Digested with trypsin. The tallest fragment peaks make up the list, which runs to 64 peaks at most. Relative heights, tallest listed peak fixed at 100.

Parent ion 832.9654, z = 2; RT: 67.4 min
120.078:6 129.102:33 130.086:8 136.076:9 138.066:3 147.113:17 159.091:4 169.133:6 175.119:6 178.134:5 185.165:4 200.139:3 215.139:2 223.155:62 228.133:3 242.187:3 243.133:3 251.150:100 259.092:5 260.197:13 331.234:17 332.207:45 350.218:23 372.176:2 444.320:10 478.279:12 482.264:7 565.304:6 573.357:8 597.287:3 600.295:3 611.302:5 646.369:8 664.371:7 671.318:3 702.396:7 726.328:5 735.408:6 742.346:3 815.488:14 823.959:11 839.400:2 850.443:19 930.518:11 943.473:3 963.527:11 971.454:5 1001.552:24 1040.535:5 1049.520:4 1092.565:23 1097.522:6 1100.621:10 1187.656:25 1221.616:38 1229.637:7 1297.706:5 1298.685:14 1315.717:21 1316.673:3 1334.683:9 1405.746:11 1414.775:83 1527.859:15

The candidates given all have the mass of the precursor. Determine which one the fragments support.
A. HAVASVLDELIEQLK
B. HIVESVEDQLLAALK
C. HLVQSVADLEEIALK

C: HLVQSVADLEEIALK.

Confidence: very strong
Fragment assignments:
  129.102 y1-H2O
  130.086 y1-NH3
  147.113 y1
  200.139 internal VQ-CO
  215.139 internal LE-CO
  223.155 a2
  228.133 internal VQ
  242.187 y2-H2O
  243.133 internal LE
  251.150 b2
  259.092 internal EE
  260.197 y2
  331.234 y3
  332.207 b3-H2O
  350.218 b3
  372.176 internal LEE
  444.320 y4
  478.279 b4
  482.264 b9++
  565.304 b5
  573.357 y5
  611.302 b11++
  646.369 b6-H2O
  664.371 b6
  702.396 y6
  735.408 b7
  815.488 y7
  823.959 precursor-H2O++
  850.443 b8
  930.518 y8
  963.527 b9
  1001.552 y9
  1092.565 b10
  1100.621 y10
  1187.656 y11
  1221.616 b11
  1297.706 y12-H2O
  1298.685 y12-NH3
  1315.717 y12
  1316.673 b12-H2O
  1334.683 b12
  1405.746 b13
  1414.775 y13
  1527.859 y14